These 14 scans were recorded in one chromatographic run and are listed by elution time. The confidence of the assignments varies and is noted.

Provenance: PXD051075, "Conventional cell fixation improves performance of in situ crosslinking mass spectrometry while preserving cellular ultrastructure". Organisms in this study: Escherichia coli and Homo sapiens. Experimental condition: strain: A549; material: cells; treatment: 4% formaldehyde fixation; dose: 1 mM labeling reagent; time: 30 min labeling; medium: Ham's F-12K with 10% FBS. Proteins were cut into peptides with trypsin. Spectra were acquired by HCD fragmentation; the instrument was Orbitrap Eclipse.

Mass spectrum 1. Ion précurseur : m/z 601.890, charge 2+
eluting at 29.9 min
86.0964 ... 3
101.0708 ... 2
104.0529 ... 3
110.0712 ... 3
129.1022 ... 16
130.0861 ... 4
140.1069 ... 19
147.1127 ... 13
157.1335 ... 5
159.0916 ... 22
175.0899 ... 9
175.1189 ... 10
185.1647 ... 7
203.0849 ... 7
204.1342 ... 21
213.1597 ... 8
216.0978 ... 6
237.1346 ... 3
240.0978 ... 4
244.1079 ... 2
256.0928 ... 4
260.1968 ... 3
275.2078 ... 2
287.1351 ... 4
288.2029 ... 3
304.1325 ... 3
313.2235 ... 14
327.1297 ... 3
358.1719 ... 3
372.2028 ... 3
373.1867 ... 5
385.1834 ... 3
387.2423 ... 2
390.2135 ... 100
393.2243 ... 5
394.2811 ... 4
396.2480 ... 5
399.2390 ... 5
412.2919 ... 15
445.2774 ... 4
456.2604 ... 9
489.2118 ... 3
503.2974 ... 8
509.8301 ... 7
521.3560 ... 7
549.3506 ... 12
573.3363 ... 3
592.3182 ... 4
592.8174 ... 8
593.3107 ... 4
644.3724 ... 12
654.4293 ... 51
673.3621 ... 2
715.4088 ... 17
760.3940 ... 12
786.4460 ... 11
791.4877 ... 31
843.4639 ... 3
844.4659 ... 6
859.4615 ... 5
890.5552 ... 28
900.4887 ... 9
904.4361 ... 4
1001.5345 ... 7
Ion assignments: 86.0964 imm L/I, 110.0712 imm H, 157.1335 a1, 175.1189 y1, 288.2029 y2, 313.2235 b2, 394.2811 b3-H2O, 396.2480 y7++, 412.2919 b3, 509.8301 y9++, 521.3560 a4, 549.3506 b4, 654.4293 y6, 791.4877 y7, 890.5552 y8
Rank 1: K[Propionyl]KVHPAVVIR
Certainty: favoured
Also possible: KK[Propionyl]VHPAVVIR, outside chance

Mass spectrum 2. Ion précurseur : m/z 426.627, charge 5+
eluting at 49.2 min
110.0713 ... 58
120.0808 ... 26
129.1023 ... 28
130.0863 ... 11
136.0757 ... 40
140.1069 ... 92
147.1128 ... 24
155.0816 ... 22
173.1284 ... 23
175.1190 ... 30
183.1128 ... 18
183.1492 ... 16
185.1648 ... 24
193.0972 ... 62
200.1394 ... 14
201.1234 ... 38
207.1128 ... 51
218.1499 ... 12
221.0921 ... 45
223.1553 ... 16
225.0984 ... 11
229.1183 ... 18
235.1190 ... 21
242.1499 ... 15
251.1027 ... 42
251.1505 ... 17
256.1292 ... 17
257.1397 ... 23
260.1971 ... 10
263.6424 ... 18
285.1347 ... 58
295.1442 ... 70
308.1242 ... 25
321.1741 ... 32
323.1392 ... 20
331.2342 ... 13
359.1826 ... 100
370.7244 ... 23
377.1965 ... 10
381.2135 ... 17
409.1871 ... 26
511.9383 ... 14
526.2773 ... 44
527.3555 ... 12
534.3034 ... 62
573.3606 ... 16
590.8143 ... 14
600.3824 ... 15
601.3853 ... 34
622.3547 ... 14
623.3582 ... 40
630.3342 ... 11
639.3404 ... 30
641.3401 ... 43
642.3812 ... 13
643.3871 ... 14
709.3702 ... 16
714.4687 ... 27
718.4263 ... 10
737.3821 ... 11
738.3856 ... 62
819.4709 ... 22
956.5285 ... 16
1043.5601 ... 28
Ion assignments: 110.0713 imm H, 120.0808 imm F, 136.0757 imm Y, 175.1190 y1, 256.1292 internal PGT, 257.1397 a2, 263.6424 b4++, 285.1347 b2, 526.2773 b4, 534.3034 y4, 590.8143 y9++, 630.3342 y10-H2O++, 639.3404 y10++, 709.3702 y12-H2O++, 718.4263 y5, 819.4709 y6, 956.5285 y7, 1043.5601 y8
Rank 1: HFGK[Propionyl]APGTPHSHTK[Propionyl]PYVR
Certainty: probable

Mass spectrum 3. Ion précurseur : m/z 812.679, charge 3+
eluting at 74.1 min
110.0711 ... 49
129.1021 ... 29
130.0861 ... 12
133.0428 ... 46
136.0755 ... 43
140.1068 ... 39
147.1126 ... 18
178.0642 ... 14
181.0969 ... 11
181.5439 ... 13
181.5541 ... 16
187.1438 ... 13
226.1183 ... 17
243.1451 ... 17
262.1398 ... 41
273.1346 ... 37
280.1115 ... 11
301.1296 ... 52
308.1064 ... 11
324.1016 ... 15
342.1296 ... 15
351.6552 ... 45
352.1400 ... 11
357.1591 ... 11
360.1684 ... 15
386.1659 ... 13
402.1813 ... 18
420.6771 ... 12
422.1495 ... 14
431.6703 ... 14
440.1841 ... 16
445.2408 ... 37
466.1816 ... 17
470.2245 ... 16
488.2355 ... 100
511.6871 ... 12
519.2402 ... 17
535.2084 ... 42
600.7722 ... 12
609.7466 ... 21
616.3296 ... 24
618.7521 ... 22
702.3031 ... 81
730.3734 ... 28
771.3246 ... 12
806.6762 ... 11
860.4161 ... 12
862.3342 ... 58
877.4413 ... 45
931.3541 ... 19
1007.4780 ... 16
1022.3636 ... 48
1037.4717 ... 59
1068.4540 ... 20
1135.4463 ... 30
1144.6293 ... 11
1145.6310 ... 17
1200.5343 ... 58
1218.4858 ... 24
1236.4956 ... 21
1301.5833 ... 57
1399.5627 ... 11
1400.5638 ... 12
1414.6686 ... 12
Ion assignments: 110.0711 imm H, 129.1021 y1-H2O, 130.0861 y1-NH3, 133.0428 imm C(cam), 136.0755 imm Y, 147.1126 y1, 243.1451 internal NK, 262.1398 y2, 273.1346 a2, 280.1115 internal C[Carbamidomethyl]F-CO, 301.1296 b2, 308.1064 internal C[Carbamidomethyl]F, 324.1016 internal YC[Carbamidomethyl], 342.1296 internal PED, 351.6552 b5++, 402.1813 internal C[Carbamidomethyl]GK[Propionyl], 422.1495 internal C[Carbamidomethyl]FN, 431.6703 b6++, 470.2245 y4-H2O, 488.2355 y4, 511.6871 b7++, 519.2402 y8++, 600.7722 y9++, 609.7466 b9-H2O++, 616.3296 y5, 618.7521 b9++, 702.3031 b5, 730.3734 y6, 806.6762 precursor-H2O+++, 860.4161 y7-NH3, 862.3342 b6, 877.4413 y7, 1022.3636 b7, 1037.4717 y8, 1068.4540 y16++, 1135.4463 b8, 1200.5343 y9, 1218.4858 b9-H2O, 1236.4956 b9, 1301.5833 y10, 1399.5627 b10, 1400.5638 b10 isotope, 1414.6686 y11
Rank 1: HYC[Carbamidomethyl]GK[Propionyl]C[Carbamidomethyl]C[Carbamidomethyl]LTYC[Carbamidomethyl]FNKPEDK
Certainty: probable

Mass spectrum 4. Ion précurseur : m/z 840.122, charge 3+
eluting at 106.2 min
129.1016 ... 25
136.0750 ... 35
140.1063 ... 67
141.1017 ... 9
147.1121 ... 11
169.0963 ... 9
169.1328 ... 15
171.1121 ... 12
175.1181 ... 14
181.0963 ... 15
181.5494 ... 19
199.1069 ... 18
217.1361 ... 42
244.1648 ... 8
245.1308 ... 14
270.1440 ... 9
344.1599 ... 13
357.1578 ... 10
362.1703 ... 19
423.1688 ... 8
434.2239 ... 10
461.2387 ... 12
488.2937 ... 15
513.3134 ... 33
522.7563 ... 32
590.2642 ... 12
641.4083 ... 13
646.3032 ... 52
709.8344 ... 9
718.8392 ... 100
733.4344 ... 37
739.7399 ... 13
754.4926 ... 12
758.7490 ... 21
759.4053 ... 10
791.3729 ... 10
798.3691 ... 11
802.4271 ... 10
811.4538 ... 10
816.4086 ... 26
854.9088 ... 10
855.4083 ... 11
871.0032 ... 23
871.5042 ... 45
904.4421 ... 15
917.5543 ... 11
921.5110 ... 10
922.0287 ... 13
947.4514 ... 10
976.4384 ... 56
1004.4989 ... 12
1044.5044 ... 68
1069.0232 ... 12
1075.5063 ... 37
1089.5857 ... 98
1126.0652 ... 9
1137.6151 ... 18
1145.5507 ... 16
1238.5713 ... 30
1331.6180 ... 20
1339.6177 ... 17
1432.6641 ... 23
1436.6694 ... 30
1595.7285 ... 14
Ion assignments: 136.0750 imm Y, 175.1181 y1, 217.1361 a2, 245.1308 b2, 513.3134 y4, 641.4083 y5, 739.7399 y18+++, 754.4926 y6, 758.7490 y19+++, 802.4271 y20+++, 871.5042 y14++, 917.5543 y7, 922.0287 y15++, 1137.6151 y19++
Rank 1: IMGPNYTPGKK[Carbamidomethyl]EDLYLKPIQR
Certainty: outside chance
Also possible: IMGPNYTPGK[Carbamidomethyl]KEDLYLKPIQR, outside chance

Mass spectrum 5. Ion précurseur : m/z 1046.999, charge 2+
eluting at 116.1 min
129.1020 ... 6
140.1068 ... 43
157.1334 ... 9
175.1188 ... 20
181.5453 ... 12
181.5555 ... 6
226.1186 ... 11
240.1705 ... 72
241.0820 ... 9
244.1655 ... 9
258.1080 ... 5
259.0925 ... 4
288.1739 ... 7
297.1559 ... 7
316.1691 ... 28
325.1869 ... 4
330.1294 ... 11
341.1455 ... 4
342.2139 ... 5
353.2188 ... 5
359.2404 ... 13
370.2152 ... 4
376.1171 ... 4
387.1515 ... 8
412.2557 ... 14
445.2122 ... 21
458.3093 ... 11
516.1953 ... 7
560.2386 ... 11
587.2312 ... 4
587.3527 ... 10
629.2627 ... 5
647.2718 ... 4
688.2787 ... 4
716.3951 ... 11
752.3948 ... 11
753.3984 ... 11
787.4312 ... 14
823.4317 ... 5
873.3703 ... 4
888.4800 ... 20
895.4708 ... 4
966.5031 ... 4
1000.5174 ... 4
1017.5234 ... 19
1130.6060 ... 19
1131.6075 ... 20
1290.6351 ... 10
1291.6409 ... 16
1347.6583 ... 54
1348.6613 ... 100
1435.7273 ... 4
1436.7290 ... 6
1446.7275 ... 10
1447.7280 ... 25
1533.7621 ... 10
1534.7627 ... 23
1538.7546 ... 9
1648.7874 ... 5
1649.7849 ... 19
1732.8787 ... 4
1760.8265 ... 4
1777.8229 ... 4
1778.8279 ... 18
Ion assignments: 157.1334 a1, 175.1188 y1, 288.1739 a2, 316.1691 b2, 330.1294 internal AEE, 342.2139 y2-NH3, 359.2404 y2, 376.1171 internal MED, 445.2122 b3, 458.3093 y3, 560.2386 b4, 587.3527 y4, 629.2627 b5-H2O, 647.2718 b5, 716.3951 y5, 787.4312 y6, 888.4800 y7, 1017.5234 y8, 1130.6060 y9, 1131.6075 y9 isotope, 1290.6351 y10, 1347.6583 y11, 1446.7275 y12, 1533.7621 y13, 1648.7874 y14, 1777.8229 y15
Rank 1: K[Propionyl]MEDSVGC[Carbamidomethyl]LETAEEVK[Propionyl]R
Certainty: probable

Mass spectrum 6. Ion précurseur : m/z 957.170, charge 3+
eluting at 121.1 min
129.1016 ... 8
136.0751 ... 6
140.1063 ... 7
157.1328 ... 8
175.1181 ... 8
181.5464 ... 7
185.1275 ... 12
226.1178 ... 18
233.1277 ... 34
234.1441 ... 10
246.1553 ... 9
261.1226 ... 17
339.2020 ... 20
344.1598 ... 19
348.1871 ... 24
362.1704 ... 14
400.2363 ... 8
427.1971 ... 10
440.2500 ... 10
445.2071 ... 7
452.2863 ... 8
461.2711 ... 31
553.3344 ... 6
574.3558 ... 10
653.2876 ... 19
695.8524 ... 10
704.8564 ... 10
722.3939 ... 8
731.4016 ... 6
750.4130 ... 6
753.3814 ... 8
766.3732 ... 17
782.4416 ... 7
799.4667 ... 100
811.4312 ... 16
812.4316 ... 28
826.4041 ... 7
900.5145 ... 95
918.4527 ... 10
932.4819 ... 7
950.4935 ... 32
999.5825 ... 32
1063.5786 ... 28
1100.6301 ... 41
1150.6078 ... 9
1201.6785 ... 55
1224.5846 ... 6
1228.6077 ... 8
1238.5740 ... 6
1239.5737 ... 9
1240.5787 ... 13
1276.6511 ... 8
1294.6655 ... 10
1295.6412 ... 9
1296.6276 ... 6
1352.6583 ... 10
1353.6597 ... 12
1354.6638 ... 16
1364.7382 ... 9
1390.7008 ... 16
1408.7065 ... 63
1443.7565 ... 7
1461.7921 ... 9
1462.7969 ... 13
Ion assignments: 129.1016 y1-H2O, 136.0751 imm Y, 157.1328 a2, 185.1275 b2, 226.1178 internal PQ, 233.1277 internal PY-CO, 234.1441 y2, 261.1226 internal PY, 339.2020 internal PQI, 344.1598 internal PYT-H2O, 348.1871 y3, 362.1704 internal PYT, 400.2363 y7++, 440.2500 internal TPQI, 452.2863 internal PQII, 461.2711 y4, 574.3558 y5, 695.8524 b13-H2O++, 704.8564 b13++, 722.3939 y13-H2O++, 731.4016 y13++, 753.3814 b14++, 782.4416 y7-NH3, 799.4667 y7, 826.4041 b15-NH3++, 900.5145 y8, 932.4819 b8-H2O, 950.4935 b8, 999.5825 y9, 1063.5786 b9, 1100.6301 y10, 1150.6078 b10, 1201.6785 y11, 1276.6511 b12-H2O, 1294.6655 b12, 1364.7382 y12, 1390.7008 b13-H2O, 1408.7065 b13, 1461.7921 y13, 1462.7969 y13 isotope
Rank 1: IAESNHIK[Carbamidomethyl]LSGSNPYTTVTPQIINSK
Certainty: uncertain
Also possible: IAESNH[Carbamidomethyl]IKLSGSNPYTTVTPQIINSK, outside chance

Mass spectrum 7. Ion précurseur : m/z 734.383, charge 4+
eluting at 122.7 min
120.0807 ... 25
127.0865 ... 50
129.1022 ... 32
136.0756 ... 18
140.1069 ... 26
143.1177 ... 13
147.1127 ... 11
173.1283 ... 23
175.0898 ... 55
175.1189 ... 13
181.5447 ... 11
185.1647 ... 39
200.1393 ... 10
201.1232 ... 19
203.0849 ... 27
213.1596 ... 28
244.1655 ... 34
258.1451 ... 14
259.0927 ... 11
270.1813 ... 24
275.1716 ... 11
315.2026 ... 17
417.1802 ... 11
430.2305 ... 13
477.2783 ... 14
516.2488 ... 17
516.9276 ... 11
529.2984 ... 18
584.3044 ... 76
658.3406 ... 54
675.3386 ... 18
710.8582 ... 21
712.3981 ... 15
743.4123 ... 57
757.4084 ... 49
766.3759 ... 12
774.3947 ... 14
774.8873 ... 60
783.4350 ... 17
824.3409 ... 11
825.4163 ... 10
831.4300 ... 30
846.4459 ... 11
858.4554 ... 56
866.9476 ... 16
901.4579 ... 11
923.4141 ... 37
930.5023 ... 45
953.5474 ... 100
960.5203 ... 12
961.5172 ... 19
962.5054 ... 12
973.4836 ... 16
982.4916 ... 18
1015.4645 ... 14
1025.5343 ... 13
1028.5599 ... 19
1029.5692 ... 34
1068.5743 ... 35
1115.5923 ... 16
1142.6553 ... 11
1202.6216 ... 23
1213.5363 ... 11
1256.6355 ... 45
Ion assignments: 129.1022 y1-H2O, 147.1127 y1, 173.1283 internal TV-CO, 201.1232 internal TV, 244.1655 y2, 258.1451 internal SGL, 259.0927 internal EE, 315.2026 y3, 430.2305 y4, 516.9276 b13+++, 529.2984 y5, 658.3406 y6, 675.3386 b11++, 710.8582 b12++, 757.4084 y7, 766.3759 b13-NH3++, 774.8873 b13++, 824.3409 b6, 831.4300 b14++, 858.4554 y8, 866.9476 b15++, 901.4579 b16-H2O++, 923.4141 b7, 973.4836 b18-H2O++, 982.4916 b18++, 1028.5599 y10, 1115.5923 y11, 1202.6216 y12, 1256.6355 y13-NH3
Rank 1: K[Carbamidomethyl]NHEEEVKGLQAQIASSGLTVEVDAPK
Certainty: outside chance
Also possible: KNH[Carbamidomethyl]EEEVKGLQAQIASSGLTVEVDAPK, outside chance; KNHEEE[Carbamidomethyl]VKGLQAQIASSGLTVEVDAPK, outside chance; KNHE[Carbamidomethyl]EEVKGLQAQIASSGLTVEVDAPK, outside chance

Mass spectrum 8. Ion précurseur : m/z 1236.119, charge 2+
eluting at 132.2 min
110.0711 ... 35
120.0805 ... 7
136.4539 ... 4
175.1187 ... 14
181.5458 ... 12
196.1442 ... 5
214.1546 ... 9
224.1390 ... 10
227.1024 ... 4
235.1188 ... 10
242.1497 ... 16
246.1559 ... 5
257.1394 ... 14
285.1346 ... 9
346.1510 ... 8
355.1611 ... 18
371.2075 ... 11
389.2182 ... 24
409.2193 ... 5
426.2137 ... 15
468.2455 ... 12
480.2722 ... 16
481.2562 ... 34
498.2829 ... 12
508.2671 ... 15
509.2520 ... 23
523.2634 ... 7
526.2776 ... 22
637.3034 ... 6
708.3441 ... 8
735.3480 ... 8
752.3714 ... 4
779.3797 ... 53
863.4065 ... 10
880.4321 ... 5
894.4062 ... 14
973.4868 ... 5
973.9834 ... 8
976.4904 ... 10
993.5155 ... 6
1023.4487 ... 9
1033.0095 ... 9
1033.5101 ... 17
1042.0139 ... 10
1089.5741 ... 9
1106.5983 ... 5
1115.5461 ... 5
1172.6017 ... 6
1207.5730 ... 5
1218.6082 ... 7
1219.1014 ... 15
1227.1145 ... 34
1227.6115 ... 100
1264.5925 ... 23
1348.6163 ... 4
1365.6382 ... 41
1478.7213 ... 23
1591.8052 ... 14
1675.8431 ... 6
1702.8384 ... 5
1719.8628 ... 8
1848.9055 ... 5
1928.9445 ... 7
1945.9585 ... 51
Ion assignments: 110.0711 imm H, 120.0805 imm F, 175.1187 y1, 214.1546 a2, 224.1390 b2-H2O, 227.1024 internal PE, 235.1188 internal HP, 242.1497 b2, 246.1559 y2, 257.1394 internal FH-CO, 285.1346 internal FH, 355.1611 internal PEQ, 371.2075 b3-H2O, 389.2182 b3, 409.2193 y3, 468.2455 internal PEQL, 498.2829 a4, 508.2671 b4-H2O, 509.2520 b4-NH3, 523.2634 y4, 526.2776 b4, 637.3034 y5, 708.3441 y6, 735.3480 b6-NH3, 752.3714 b6, 779.3797 y7, 863.4065 b7-NH3, 880.4321 b7, 894.4062 y8, 973.4868 y17++, 973.9834 y17++ isotope, 976.4904 b8-NH3, 993.5155 b8, 1023.4487 y9, 1033.0095 y18-H2O++, 1033.5101 y18-H2O++ isotope, 1042.0139 y18++, 1089.5741 b9-NH3, 1106.5983 b9, 1115.5461 y19++, 1207.5730 y10, 1227.1145 precursor-H2O++, 1227.6115 precursor-NH3++, 1264.5925 y11, 1348.6163 y12-NH3, 1365.6382 y12, 1478.7213 y13, 1591.8052 y14, 1675.8431 b14-NH3, 1702.8384 y15-NH3, 1719.8628 y15, 1848.9055 y16, 1928.9445 y17-NH3, 1945.9585 y17
Rank 1: QLFHPEQLITGK[Propionyl]EDAANNYAR
Certainty: probable

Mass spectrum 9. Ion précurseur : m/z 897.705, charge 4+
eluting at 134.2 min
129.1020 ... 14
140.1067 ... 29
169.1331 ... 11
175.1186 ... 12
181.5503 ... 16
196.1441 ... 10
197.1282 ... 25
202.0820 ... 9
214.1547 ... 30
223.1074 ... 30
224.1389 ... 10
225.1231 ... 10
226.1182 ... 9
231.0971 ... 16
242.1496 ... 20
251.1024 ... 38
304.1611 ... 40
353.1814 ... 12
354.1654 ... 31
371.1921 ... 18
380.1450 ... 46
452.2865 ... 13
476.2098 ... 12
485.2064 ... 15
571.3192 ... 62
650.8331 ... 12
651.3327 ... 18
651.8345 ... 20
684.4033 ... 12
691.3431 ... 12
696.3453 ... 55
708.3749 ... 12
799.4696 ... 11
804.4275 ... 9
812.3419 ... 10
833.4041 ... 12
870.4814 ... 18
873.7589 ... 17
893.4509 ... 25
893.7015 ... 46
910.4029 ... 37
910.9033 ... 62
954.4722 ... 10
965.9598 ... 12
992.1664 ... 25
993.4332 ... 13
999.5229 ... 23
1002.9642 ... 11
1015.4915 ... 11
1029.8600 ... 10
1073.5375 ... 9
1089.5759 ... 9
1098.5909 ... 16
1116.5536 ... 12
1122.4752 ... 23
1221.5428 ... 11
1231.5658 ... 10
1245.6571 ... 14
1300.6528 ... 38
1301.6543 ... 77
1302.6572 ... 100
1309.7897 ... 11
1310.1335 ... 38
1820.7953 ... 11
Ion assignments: 175.1186 y1, 214.1547 a2, 224.1389 b2-H2O, 225.1231 b2-NH3, 242.1496 b2, 353.1814 b3-H2O, 354.1654 b3-NH3, 371.1921 b3, 452.2865 internal K[Propionyl]PGL, 485.2064 b4-NH3, 696.3453 y5, 812.3419 y12++, 833.4041 y6, 893.4509 precursor-NH3++++, 893.7015 precursor-NH3++++ isotope, 910.4029 y14++, 910.9033 y14++ isotope, 993.4332 y7, 1122.4752 y8, 1221.5428 y9
Rank 1: QLEMILNK[Propionyl]PGLK[Propionyl]YKPVC[Carbamidomethyl]NQVEC[Carbamidomethyl]HPYFNR
Certainty: outside chance
Also possible: QLEMILNK[Propionyl]PGLKYK[Propionyl]PVC[Carbamidomethyl]NQVEC[Carbamidomethyl]HPYFNR, outside chance; QLEMILNKPGLK[Propionyl]YK[Propionyl]PVC[Carbamidomethyl]NQVEC[Carbamidomethyl]HPYFNR, outside chance

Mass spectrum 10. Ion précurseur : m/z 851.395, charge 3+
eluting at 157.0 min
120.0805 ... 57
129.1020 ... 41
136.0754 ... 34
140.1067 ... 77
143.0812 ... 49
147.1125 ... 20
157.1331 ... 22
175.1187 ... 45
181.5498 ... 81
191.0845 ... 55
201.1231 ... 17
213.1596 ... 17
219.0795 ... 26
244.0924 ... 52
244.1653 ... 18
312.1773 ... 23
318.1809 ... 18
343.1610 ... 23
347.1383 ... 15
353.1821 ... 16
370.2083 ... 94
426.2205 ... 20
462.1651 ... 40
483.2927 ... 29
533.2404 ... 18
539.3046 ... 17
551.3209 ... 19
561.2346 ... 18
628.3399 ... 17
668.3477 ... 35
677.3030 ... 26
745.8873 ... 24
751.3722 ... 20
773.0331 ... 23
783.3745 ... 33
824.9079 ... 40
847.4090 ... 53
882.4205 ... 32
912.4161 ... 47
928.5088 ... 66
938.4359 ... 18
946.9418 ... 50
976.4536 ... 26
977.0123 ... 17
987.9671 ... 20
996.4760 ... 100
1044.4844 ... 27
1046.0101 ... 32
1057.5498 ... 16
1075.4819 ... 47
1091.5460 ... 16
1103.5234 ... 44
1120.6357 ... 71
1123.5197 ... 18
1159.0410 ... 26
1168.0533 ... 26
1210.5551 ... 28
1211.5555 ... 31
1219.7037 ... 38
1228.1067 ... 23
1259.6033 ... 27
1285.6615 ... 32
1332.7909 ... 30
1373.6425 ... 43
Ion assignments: 120.0805 imm F, 136.0754 imm Y, 175.1187 y1, 191.0845 a2, 219.0795 b2, 244.0924 internal QD, 312.1773 y2, 343.1610 internal QDV, 347.1383 b3, 426.2205 y3, 462.1651 b4, 533.2404 a5, 539.3046 y4, 561.2346 b5, 668.3477 y5, 751.3722 y11++, 783.3745 y6, 824.9079 y12++, 882.4205 y13++, 912.4161 y7, 938.4359 y14-NH3++, 946.9418 y14++, 987.9671 y15-NH3++, 996.4760 y15++, 1046.0101 y16++, 1075.4819 y8, 1103.5234 y17++, 1159.0410 y18-NH3++, 1259.6033 y9, 1373.6425 y10
Rank 1: SMQDVVEDFKNK[Propionyl]YEDEINHR
Certainty: probable

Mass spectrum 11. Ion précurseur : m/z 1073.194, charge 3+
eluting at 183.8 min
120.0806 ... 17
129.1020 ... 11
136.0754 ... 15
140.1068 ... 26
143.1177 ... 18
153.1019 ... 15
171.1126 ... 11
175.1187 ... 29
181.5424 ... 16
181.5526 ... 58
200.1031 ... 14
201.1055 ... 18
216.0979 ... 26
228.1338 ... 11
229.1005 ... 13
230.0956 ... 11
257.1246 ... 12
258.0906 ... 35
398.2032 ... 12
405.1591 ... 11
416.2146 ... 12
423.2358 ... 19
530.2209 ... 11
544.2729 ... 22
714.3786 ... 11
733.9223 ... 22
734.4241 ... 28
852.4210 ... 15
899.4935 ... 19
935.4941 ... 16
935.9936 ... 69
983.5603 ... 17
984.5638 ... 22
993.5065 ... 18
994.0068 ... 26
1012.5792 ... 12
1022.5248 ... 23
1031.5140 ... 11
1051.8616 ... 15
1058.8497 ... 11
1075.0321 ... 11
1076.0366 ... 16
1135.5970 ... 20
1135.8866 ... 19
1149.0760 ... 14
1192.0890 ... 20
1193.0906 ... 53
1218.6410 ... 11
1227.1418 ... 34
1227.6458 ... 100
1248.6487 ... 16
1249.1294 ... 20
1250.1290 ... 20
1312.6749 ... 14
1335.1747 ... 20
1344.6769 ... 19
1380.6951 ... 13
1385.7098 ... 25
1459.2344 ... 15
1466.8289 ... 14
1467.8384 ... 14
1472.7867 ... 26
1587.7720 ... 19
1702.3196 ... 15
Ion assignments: 120.0806 imm F, 175.1187 y1, 216.0979 b2, 423.2358 y3, 530.2209 b5, 852.4210 y7, 1022.5248 y9, 1227.1418 y22++, 1227.6458 y22++ isotope, 1335.1747 y24-H2O++, 1472.7867 y13
Rank 1: NTDQASM[Oxidation]PDNTAAQK[Propionyl]VSHLLGINVTDFTR at M+1
Certainty: uncertain

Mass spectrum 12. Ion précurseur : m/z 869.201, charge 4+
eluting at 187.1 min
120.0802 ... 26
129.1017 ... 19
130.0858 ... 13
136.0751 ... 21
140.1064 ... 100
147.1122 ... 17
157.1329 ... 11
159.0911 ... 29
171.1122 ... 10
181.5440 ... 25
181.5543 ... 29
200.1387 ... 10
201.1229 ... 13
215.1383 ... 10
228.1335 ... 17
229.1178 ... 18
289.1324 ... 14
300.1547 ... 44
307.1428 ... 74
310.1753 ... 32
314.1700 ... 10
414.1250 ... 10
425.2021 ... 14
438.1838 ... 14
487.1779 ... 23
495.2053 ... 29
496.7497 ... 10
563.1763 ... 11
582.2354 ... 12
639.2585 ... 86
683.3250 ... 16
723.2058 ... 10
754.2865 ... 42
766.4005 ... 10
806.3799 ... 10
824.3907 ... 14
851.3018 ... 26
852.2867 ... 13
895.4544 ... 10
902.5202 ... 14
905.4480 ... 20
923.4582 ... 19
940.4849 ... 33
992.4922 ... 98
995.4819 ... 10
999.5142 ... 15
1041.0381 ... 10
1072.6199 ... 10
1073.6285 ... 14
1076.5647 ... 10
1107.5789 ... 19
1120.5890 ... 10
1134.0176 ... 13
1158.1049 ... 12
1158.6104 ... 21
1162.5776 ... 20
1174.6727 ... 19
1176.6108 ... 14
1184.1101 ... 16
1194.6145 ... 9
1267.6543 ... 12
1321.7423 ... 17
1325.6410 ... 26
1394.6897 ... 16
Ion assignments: 120.0802 imm F, 129.1017 y1-H2O, 130.0858 y1-NH3, 136.0751 imm Y, 147.1122 y1, 159.0911 imm W, 200.1387 a2, 228.1335 b2, 310.1753 y2, 425.2021 y3, 496.7497 y8++, 683.3250 internal PEELVD, 766.4005 y6, 806.3799 b8-H2O, 824.3907 b8, 905.4480 b9-H2O, 923.4582 b9, 992.4922 y8, 999.5142 y25+++, 1107.5789 b10, 1120.5890 y9, 1176.6108 b11-H2O, 1184.1101 y19++, 1194.6145 b11, 1267.6543 y10, 1394.6897 b13
Rank 1: NIIHGSDSVK[Propionyl]SAEK[Propionyl]EISLWFKPEELVDYK
Certainty: probable
Also possible: NIIHGSDSVK[Propionyl]SAEKEISLWFK[Propionyl]PEELVDYK, outside chance

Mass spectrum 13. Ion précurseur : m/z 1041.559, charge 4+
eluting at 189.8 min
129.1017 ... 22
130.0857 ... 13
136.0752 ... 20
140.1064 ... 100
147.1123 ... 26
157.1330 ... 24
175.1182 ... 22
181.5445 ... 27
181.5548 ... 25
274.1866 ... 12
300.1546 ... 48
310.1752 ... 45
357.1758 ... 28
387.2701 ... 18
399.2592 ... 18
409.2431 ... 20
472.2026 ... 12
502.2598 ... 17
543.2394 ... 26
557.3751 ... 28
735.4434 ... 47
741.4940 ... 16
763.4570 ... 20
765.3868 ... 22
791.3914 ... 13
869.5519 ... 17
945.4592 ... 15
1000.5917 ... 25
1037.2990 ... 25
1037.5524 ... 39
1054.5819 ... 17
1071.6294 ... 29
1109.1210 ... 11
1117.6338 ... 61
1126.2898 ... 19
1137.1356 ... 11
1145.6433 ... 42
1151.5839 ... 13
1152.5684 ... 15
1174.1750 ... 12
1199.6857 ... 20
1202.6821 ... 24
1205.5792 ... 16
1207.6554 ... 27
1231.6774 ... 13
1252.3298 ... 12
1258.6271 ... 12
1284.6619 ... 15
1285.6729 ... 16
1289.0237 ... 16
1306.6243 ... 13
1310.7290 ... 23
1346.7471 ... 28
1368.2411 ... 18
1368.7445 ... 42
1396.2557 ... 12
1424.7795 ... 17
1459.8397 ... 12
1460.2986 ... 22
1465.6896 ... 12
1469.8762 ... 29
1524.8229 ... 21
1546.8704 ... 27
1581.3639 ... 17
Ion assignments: nothing assigned
Rank 1: no peptide assigned

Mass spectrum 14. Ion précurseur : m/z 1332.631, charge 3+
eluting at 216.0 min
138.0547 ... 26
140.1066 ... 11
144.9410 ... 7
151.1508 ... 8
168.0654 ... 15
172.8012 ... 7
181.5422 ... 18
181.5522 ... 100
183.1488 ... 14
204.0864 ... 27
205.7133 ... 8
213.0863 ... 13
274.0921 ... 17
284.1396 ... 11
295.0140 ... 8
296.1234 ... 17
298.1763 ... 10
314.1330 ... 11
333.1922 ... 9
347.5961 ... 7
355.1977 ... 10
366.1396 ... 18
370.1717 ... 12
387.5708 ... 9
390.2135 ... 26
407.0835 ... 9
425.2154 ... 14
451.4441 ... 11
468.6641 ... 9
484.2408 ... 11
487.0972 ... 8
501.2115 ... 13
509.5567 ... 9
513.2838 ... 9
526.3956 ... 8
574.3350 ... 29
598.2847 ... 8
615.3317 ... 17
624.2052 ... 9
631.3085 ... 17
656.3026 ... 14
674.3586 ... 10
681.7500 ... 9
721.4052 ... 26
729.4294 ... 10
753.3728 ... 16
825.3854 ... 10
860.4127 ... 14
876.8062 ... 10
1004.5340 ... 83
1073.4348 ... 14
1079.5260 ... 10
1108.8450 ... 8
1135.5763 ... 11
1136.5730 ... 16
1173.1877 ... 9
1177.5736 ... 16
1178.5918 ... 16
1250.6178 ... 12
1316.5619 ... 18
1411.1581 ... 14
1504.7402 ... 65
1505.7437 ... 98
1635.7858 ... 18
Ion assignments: 333.1922 y2, 390.2135 y3, 753.3728 y12++, 860.4127 b8, 1136.5730 y8, 1250.6178 y9, 1505.7437 y12
Rank 1: IGYNPDTVAFVPISGWNGDNMLEPSANMPWFK[Carbamidomethyl]GWK
Certainty: outside chance